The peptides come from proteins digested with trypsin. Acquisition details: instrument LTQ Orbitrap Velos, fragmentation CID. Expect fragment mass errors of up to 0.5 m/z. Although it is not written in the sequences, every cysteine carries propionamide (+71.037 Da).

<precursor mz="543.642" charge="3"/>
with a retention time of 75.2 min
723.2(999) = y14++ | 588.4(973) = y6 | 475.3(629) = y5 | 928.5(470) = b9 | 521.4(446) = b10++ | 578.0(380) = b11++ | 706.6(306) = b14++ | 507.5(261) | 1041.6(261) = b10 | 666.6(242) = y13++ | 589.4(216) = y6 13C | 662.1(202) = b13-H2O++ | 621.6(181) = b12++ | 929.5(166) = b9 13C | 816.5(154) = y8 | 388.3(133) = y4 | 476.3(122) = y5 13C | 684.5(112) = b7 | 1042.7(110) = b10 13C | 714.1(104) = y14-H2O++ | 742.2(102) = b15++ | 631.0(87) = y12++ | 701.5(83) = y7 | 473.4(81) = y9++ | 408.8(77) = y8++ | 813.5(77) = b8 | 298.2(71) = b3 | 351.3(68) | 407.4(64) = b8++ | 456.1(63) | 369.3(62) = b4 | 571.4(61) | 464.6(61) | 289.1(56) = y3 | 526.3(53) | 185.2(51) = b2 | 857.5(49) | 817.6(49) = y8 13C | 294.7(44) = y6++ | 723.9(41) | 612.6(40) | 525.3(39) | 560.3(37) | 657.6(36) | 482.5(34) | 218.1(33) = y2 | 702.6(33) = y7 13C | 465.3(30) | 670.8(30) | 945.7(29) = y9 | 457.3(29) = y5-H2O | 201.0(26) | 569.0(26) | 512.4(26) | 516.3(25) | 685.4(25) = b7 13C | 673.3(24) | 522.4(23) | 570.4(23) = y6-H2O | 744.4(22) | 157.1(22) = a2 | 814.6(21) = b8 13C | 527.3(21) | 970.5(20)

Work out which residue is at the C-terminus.
The residue is lysine (K).

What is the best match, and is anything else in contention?
ALLASDIEDILSVAAK, probability 0.99

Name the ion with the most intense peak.
For m/z 723.2, the assignment is y14++: the last 14 residues (LASDIEDILSVAAK), charge 2+.

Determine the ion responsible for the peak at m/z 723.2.
The identity of the m/z 723.2 peak is y14++: the last 14 residues (LASDIEDILSVAAK), charge 2+.

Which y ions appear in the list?
y2, y3, y4, y5, y6, y7, y8, y9, y12, y13 and y14.

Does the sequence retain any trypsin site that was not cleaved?
None present.